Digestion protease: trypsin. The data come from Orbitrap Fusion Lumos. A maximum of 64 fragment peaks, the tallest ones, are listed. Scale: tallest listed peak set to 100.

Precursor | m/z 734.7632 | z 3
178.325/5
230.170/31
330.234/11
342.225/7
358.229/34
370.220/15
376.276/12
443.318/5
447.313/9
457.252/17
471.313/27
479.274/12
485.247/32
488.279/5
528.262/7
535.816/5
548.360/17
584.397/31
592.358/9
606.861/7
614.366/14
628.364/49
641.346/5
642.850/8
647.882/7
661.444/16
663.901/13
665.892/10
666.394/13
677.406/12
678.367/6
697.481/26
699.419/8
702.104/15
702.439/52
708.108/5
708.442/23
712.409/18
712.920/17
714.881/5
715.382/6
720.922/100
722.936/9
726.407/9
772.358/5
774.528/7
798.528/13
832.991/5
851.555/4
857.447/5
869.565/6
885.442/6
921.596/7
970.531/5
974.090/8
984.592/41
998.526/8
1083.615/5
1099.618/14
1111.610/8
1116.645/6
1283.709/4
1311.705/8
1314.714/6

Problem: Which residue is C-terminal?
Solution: K = lysine.

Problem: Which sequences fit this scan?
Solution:
  [+229.1629]-GES[+79.9663]K[+229.1629]DLLFILTAK[+229.1629] (confidence 0.99)

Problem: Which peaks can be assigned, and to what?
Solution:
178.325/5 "?"
230.170/31 "cleaved tag"
330.234/11 "?"
342.225/7 "?"
358.229/34 "?"
370.220/15 "?"
376.276/12 "y1"
443.318/5 "?"
447.313/9 "y2"
457.252/17 "?"
471.313/27 "?"
479.274/12 "b5-98^2"
485.247/32 "?"
488.279/5 "?"
528.262/7 "b5^2"
535.816/5 "b6-98^2"
548.360/17 "y3"
584.397/31 "?"
592.358/9 "b7-98^2"
606.861/7 "?"
614.366/14 "?"
628.364/49 "?"
641.346/5 "b7^2"
642.850/8 "?"
647.882/7 "?"
661.444/16 "y4"
663.901/13 "?"
665.892/10 "b8-98^2"
666.394/13 "b8-98^2 iso1"
677.406/12 "?"
678.367/6 "?"
697.481/26 "?"
699.419/8 "?"
702.104/15 "p-98^3"
702.439/52 "?"
708.108/5 "?"
708.442/23 "?"
712.409/18 "?"
712.920/17 "?"
714.881/5 "b8^2"
715.382/6 "b8^2 iso1"
720.922/100 "?"
722.936/9 "?"
726.407/9 "?"
772.358/5 "?"
774.528/7 "y5"
798.528/13 "?"
832.991/5 "?"
851.555/4 "?"
857.447/5 "?"
869.565/6 "?"
885.442/6 "?"
921.596/7 "y6"
970.531/5 "?"
974.090/8 "?"
984.592/41 "?"
998.526/8 "?"
1083.615/5 "?"
1099.618/14 "?"
1111.610/8 "?"
1116.645/6 "?"
1283.709/4 "?"
1311.705/8 "?"
1314.714/6 "?"

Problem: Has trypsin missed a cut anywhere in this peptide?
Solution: The sequence shows 1: after K4.

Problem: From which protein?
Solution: DNA damage-binding protein 1 (Ddb1, Q3U1J4), residues 71 to 83.